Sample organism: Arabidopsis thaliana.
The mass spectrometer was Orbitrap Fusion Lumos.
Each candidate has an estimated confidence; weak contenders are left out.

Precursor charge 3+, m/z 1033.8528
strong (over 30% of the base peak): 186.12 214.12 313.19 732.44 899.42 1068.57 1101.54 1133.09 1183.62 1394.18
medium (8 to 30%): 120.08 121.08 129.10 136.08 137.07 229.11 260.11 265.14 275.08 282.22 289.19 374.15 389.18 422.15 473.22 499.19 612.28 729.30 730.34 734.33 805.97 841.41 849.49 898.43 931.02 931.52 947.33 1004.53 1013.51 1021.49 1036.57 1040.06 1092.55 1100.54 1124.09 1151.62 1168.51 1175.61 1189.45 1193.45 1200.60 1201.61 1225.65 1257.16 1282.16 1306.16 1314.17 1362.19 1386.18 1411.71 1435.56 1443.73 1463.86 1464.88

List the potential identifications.
NVVC(cam)NFTEGAM(ox)YSFPQIRLPTGALQAAK [confident, 99%]

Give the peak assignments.
120.08 [imm F]; 129.10 [y1-H2O]; 136.08 [imm Y]; 186.12 [a2]; 214.12 [b2]; 260.11 [int VC(cam)]; 275.08 [int C(cam)N]; 289.19 [y3]; 313.19 [b3]; 374.15 [int VC(cam)N]; 422.15 [int C(cam)NF]; 473.22 [b4]; 732.44 [y14(2+)]; 734.33 [b6]; 805.97 [y15(2+)]; 849.49 [y16(2+)]; 931.02 [y17(2+)]; 931.52 [y17(2+) iso1]; 1004.53 [y18(2+)]; 1036.57 [y20-CH4SO(2+)]; 1040.06 [y19(2+)]; 1068.57 [y20(2+)]; 1124.09 [y21-H2O(2+)]; 1133.09 [y21(2+)]; 1151.62 [y22-CH4SO(2+)]; 1183.62 [y22(2+)]; 1257.16 [y23(2+)]; 1282.16 [y24-CH4SO(2+)]; 1314.17 [y24(2+)]; 1362.19 [y25-CH4SO(2+)]; 1394.18 [y25(2+)]; 1411.71 [y26-CH4SO(2+)]; 1443.73 [y26(2+)]; 1463.86 [y14]; 1464.88 [y14 iso1]

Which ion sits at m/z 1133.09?
For m/z 1133.09, the assignment is y21(2+): the last 21 residues (EGAMYSFPQIRLPTGALQAAK), charge 2+.

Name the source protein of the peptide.
Glutamate--glyoxylate aminotransferase 1 (GGAT1, Q9LR30), residues 379 to 406.

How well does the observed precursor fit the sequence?
A theoretical m/z of 1033.8512 puts the error at +1.6 ppm.